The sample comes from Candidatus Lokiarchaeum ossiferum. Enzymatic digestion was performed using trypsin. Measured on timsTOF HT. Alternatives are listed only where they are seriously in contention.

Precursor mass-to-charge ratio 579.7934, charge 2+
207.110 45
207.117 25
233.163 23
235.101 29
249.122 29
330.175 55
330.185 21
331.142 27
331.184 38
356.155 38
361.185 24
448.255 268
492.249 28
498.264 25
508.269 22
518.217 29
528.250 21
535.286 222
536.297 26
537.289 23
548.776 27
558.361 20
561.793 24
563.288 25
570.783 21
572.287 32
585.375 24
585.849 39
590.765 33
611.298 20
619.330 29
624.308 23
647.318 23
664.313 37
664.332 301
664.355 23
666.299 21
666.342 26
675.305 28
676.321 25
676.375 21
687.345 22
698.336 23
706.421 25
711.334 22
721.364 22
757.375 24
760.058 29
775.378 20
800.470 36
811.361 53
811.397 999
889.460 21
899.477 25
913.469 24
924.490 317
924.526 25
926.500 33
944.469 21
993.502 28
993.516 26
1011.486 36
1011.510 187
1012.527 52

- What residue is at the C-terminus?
  K (lysine).

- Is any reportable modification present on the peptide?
  Modifications to report: none.

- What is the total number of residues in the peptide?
  Number of residues: 10.

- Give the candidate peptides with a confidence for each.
  FSIFESPFGK
Assignment confidence: high
Competing matches: -

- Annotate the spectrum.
  207.11	a2
330.19	b3-H2O
448.26	y4
535.29	y5
570.78	precursor-H2O++
624.31	b5
664.33	y6
711.33	b6
811.40	y7
924.49	y8
993.50	y9-H2O
1011.51	y9